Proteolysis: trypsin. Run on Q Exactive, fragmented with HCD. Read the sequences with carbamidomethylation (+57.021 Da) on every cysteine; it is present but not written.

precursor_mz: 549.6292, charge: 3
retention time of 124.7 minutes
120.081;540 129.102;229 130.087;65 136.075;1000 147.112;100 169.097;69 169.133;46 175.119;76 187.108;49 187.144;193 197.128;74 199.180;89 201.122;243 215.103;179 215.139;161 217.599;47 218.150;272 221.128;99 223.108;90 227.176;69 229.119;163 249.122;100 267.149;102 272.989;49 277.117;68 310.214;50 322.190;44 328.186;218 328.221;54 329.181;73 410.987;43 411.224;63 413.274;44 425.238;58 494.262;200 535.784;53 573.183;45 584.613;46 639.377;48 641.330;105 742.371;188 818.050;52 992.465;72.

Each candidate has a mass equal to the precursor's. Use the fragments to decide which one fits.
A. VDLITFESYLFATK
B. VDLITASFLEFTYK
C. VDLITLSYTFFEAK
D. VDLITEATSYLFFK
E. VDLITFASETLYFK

Best fit: C
b and y ions matched to peaks: 3 for A, 4 for B, 8 for C, 4 for D and 3 for E.

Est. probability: 99%
Peak identities: 120.081 -> imm(F), 129.102 -> y1-H2O, 130.087 -> y1-NH3, 136.075 -> imm(Y), 147.112 -> y1, 187.108 -> a2, 187.144 -> internal-IT-CO, 197.128 -> internal-IT-H2O, 199.180 -> internal-LI-CO, 201.122 -> y2-NH3, 215.103 -> b2, 215.139 -> internal-IT, 218.150 -> y2, 221.128 -> internal-TF-CO, 227.176 -> internal-LI, 229.119 -> internal-DL, 249.122 -> internal-TF, 277.117 -> internal-FE, 310.214 -> internal-LIT-H2O, 328.186 -> b3, 328.221 -> internal-LIT, 329.181 -> y3-H2O, 494.262 -> y4, 641.330 -> y5, 742.371 -> y6, 992.465 -> y8